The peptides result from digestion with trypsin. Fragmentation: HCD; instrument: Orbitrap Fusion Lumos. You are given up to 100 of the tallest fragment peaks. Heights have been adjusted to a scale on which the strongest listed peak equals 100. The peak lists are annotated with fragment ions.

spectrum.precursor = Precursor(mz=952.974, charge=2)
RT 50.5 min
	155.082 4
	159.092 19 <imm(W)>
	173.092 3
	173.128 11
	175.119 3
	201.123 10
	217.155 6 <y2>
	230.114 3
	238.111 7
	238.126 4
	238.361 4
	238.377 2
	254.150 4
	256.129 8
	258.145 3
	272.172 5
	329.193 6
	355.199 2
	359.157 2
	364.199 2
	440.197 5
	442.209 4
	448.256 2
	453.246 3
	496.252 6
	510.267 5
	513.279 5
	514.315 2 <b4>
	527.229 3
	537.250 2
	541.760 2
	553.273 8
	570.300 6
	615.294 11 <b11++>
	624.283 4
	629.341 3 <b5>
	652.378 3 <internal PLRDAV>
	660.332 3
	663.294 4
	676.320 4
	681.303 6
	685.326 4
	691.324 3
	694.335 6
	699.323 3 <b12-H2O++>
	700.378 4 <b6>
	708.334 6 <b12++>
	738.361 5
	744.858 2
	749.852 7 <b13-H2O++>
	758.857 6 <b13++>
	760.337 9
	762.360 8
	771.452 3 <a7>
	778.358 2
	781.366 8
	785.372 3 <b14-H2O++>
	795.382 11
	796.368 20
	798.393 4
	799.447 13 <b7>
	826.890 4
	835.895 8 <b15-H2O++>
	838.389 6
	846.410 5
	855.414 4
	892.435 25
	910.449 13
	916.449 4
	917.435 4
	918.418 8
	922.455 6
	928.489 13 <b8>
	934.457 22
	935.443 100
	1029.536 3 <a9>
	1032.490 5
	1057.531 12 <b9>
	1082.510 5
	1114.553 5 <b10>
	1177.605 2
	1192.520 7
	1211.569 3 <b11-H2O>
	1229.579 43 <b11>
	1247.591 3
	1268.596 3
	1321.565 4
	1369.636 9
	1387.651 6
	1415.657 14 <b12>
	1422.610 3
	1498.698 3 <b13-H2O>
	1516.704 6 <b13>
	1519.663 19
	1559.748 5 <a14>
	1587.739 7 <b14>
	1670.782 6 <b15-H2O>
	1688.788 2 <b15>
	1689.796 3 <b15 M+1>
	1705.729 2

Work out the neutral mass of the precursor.
It comes to 1903.933 Da, via (m/z − 1.00728) × 2.

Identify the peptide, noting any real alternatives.
FPLRDAVEEGDWTATVV
Est. probability: 0.99

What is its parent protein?
Protein-glutamine gamma-glutamyltransferase 2 (TGM2, P21980), residues 77 to 93.

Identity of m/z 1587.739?
m/z 1587.739 represents b14, namely the first 14 residues (FPLRDAVEEGDWTA), charge 1+.